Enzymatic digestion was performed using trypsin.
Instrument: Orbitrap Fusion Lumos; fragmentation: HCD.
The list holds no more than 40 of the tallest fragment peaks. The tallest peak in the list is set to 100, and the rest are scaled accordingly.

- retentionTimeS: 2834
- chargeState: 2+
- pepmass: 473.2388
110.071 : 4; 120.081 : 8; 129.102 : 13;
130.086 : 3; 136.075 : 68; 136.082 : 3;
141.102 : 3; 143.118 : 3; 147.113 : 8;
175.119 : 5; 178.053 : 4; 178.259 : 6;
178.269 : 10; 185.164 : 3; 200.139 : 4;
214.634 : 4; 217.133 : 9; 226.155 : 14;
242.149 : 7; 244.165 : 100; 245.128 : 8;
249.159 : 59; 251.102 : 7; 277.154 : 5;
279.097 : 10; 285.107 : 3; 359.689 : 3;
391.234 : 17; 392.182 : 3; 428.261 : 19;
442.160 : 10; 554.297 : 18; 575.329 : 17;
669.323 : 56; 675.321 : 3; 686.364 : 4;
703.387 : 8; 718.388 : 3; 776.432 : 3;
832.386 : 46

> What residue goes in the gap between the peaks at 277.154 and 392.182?
A residue mass of 115.027, that of aspartate (D), matches the observed gap of 115.028.

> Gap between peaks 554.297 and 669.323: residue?
The step is 115.026; aspartate (D) has residue mass 115.027 and matches it.

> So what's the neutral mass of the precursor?
With 1.00728 as the proton mass, (m/z − 1.00728) × 2 = 944.463 Da.

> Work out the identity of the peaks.
120.08 (imm F), 129.10 (y1-18), 130.09 (y1-17), 136.08 (imm Y), 147.11 (y1), 217.13 (int. FP-28), 226.16 (y2-18), 244.17 (y2), 245.13 (int. FP), 249.16 (a2), 251.10 (int. YD-28), 277.15 (b2), 279.10 (int. YD), 391.23 (y3), 392.18 (b3), 442.16 (int. YDY), 554.30 (y4), 669.32 (y5), 832.39 (y6)

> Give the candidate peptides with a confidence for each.
LYDYFPK
Probability correct: 99%

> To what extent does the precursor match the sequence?
The theoretical value, m/z 473.2395, yields a relative error of -1.4 ppm.

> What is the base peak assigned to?
The peak at m/z 244.165 is y2: the last 2 residues (PK), charge 1+.

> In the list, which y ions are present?
y1, y2, y3, y4, y5 and y6.